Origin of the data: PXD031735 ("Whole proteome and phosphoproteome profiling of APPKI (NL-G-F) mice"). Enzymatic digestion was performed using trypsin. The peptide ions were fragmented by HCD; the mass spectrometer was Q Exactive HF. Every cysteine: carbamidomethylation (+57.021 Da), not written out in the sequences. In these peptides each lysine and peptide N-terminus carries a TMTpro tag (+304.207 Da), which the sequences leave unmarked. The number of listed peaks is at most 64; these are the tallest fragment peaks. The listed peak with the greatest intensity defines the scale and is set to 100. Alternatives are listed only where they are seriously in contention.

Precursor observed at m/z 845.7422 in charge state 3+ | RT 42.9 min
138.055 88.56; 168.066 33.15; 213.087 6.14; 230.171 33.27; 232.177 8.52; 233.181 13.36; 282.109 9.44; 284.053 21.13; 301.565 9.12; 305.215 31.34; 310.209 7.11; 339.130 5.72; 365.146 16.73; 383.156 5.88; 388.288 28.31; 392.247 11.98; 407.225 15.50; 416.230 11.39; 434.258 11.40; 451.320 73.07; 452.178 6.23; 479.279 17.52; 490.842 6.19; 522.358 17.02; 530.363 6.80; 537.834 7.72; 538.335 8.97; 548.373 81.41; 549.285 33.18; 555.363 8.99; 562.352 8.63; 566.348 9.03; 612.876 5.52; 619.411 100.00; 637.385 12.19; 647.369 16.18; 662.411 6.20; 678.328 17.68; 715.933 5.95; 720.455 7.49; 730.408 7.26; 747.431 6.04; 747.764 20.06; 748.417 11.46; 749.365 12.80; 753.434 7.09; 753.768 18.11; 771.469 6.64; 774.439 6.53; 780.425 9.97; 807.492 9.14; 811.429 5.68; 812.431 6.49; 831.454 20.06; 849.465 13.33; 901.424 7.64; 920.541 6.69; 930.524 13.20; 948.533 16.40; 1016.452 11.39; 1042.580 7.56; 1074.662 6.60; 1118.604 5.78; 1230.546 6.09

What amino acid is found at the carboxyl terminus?
Lysine, symbol K.

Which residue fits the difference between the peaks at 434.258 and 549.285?
The gap is 115.027, which matches aspartate (D), residue mass 115.027.

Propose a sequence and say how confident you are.
EDEAS[+79.9663]T[+79.9663]DVDEKPK, probability 99%

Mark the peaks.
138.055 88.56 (n/a); 168.066 33.15 (n/a); 213.087 6.14 (n/a); 230.171 33.27 (n/a); 232.177 8.52 (n/a); 233.181 13.36 (n/a); 282.109 9.44 (n/a); 284.053 21.13 (n/a); 301.565 9.12 (n/a); 305.215 31.34 (tag ion); 310.209 7.11 (n/a); 339.130 5.72 (n/a); 365.146 16.73 (n/a); 383.156 5.88 (n/a); 388.288 28.31 (n/a); 392.247 11.98 (n/a); 407.225 15.50 (n/a); 416.230 11.39 (n/a); 434.258 11.40 (b1); 451.320 73.07 (y1); 452.178 6.23 (n/a); 479.279 17.52 (n/a); 490.842 6.19 (y3++); 522.358 17.02 (n/a); 530.363 6.80 (y2-H2O); 537.834 7.72 (n/a); 538.335 8.97 (n/a); 548.373 81.41 (y2); 549.285 33.18 (b2); 555.363 8.99 (y4++); 562.352 8.63 (n/a); 566.348 9.03 (n/a); 612.876 5.52 (y5++); 619.411 100.00 (n/a); 637.385 12.19 (n/a); 647.369 16.18 (n/a); 662.411 6.20 (y6++); 678.328 17.68 (b3); 715.933 5.95 (n/a); 720.455 7.49 (n/a); 730.408 7.26 (n/a); 747.431 6.04 (n/a); 747.764 20.06 (n/a); 748.417 11.46 (n/a); 749.365 12.80 (b4); 753.434 7.09 (n/a); 753.768 18.11 (n/a); 771.469 6.64 (n/a); 774.439 6.53 (n/a); 780.425 9.97 (n/a); 807.492 9.14 (n/a); 811.429 5.68 (n/a); 812.431 6.49 (n/a); 831.454 20.06 (n/a); 849.465 13.33 (n/a); 901.424 7.64 (n/a); 920.541 6.69 (n/a); 930.524 13.20 (n/a); 948.533 16.40 (n/a); 1016.452 11.39 (n/a); 1042.580 7.56 (n/a); 1074.662 6.60 (n/a); 1118.604 5.78 (n/a); 1230.546 6.09 (n/a)

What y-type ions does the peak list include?
y1, y2, y3, y4, y5 and y6.